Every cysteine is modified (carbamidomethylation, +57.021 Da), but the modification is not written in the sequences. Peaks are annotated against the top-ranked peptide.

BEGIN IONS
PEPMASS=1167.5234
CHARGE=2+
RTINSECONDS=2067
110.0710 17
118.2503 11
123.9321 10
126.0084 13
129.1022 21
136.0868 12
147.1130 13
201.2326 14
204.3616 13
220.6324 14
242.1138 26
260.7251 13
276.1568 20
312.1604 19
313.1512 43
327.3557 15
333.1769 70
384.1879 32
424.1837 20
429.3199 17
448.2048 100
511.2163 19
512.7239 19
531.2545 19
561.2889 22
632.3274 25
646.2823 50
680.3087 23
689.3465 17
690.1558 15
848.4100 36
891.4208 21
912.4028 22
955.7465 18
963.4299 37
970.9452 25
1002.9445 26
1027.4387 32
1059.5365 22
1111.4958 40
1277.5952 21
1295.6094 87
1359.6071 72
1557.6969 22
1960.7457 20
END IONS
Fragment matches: {"147.1130": "y1", "276.1568": "y2", "333.1769": "y3", "448.2048": "y4", "561.2889": "y5", "632.3274": "y6", "891.4208": "y8", "1359.6071": "y12", "680.3087": "y12²⁺", "1002.9445": "y19²⁺", "129.1022": "y1-H2O", "1295.6094": "y12-CH4SO", "1557.6969": "y14-CH4SO", "970.9452": "y19-CH4SO²⁺", "242.1138": "PSG internal", "313.1512": "PSGA internal", "384.1879": "PSGAA internal", "531.2545": "PSGAAF internal", "110.0710": "immonium H"}
Proposed peptides:
1) ISEPSGAAFDPSM[+15.9949]HCVALN[+0.9840]GEK	good
PTMs: oxidation on M13 and deamidation on N19
Monoisotopic mass: 2333.0304 Da
Mass error: +0.8 ppm
Backbone bonds with an ion: 9 of 21
Observed mass: 2333.032 Da

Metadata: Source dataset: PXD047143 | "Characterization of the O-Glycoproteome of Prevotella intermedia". The sample derives from Prevotella intermedia ATCC 25611 = DSM 20706. Sample conditions: strain: ATCC 25611. The digestion used trypsin. MS instrument: Orbitrap Fusion Lumos.